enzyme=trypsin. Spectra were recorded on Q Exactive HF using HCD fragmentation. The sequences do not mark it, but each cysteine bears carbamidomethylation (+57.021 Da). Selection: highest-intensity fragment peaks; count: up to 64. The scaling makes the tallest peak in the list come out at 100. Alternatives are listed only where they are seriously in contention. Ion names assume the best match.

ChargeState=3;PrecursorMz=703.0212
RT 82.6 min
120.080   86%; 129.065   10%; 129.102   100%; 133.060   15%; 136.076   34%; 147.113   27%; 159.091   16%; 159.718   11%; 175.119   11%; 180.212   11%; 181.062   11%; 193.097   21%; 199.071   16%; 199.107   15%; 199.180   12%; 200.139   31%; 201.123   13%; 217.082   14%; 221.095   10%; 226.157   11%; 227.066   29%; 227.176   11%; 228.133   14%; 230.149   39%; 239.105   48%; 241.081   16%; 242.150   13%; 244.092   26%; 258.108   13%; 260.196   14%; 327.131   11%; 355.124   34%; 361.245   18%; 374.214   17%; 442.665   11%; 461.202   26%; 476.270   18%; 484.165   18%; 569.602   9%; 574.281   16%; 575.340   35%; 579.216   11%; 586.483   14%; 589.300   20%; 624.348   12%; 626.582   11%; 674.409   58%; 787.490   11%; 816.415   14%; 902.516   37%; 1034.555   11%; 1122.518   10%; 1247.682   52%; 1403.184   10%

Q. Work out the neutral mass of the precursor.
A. The expression (m/z − 1.00728) × 3 evaluates to 2106.042 Da.

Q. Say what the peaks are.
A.
y1 147.113
y2 260.196
y3 361.245
y4 476.270
y5 575.340
y6 674.409
y7 787.490
y8 902.516
y11 1247.682
y11²⁺ 624.348
y1-H2O 129.102
b2-H2O 227.066
b3-H2O 355.124
b4-H2O 484.165
a2 217.082
internal PTFD 461.202
imm F 120.080

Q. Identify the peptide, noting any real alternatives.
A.
1. EDQEETKPTFDIVVDTLK | firm, 99%

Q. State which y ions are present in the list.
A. y1, y2, y3, y4, y5, y6, y7, y8 and y11.

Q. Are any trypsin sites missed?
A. Zero missed sites.